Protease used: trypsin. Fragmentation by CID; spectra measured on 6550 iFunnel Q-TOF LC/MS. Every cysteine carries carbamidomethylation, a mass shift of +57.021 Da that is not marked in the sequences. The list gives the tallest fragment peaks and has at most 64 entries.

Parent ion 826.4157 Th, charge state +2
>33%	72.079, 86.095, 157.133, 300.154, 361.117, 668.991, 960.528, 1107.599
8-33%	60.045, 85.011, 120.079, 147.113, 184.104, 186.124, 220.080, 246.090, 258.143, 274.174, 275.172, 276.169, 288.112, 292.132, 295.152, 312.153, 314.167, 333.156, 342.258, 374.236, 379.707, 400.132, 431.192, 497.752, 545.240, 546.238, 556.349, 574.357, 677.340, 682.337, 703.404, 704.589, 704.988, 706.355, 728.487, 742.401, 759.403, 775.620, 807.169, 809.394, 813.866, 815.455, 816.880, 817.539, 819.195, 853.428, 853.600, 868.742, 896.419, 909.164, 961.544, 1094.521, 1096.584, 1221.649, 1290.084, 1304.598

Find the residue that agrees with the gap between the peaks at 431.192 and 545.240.
The gap equals 114.048 and corresponds to asparagine (N), which has a residue mass of 114.043.

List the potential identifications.
- AIDMNFGSLESLVQK 0.90

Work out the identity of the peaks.
60.045 imm. S
72.079 imm. V
86.095 imm. L/I
120.079 imm. F
147.113 y1
157.133 a2
258.143 y2-NH3
275.172 y2
300.154 b3
361.117 int. DMN
374.236 y3
431.192 b4
545.240 b5
556.349 y5-H2O
574.357 y5
703.404 y6
960.528 y9
1107.599 y10
1221.649 y11

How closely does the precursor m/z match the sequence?
m/z (calc) = 826.4216; error = -7.2 ppm.

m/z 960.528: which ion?
m/z 960.528 = y9; the last 9 residues (GSLESLVQK), charge 1+.

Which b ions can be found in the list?
b3, b4 and b5.